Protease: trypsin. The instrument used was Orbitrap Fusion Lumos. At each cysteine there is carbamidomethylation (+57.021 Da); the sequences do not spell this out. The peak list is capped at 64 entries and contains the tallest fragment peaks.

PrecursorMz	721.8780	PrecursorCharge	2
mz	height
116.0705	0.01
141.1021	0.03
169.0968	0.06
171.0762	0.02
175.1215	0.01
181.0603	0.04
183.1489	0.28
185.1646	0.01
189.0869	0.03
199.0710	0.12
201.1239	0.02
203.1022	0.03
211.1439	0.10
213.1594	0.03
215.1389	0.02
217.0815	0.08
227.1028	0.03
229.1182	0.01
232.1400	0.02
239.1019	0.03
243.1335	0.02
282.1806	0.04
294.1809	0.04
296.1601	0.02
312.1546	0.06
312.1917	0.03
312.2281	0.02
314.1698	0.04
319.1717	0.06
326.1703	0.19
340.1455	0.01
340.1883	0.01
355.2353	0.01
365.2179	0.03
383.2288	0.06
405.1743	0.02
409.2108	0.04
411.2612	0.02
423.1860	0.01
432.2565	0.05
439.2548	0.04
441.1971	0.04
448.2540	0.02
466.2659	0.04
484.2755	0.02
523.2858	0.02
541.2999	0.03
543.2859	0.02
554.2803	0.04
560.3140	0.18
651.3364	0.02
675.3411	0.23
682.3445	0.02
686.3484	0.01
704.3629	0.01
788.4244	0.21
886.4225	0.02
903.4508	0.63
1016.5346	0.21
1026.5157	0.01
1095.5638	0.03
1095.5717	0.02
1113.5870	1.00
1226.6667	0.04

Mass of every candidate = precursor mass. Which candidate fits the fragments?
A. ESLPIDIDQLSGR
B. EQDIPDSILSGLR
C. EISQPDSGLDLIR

Result: A, ESLPIDIDQLSGR. Matched b and y ions: 12 for A, 2 for B and 3 for C.

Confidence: 99%
Assignments: 175.1215 y1; 183.1489 int LP-CO; 189.0869 a2; 199.0710 b2-H2O; 201.1239 int SL; 211.1439 int LP; 217.0815 b2; 229.1182 int ID; 232.1400 y2; 312.1546 b3-H2O; 319.1717 y3; 326.1703 int PID; 409.2108 b4-H2O; 411.2612 int SLPI; 432.2565 y4; 439.2548 int LPID; 543.2859 y5-NH3; 554.2803 int PIDID; 560.3140 y5; 675.3411 y6; 788.4244 y7; 886.4225 y8-NH3; 903.4508 y8; 1016.5346 y9; 1095.5717 y10-H2O; 1113.5870 y10; 1226.6667 y11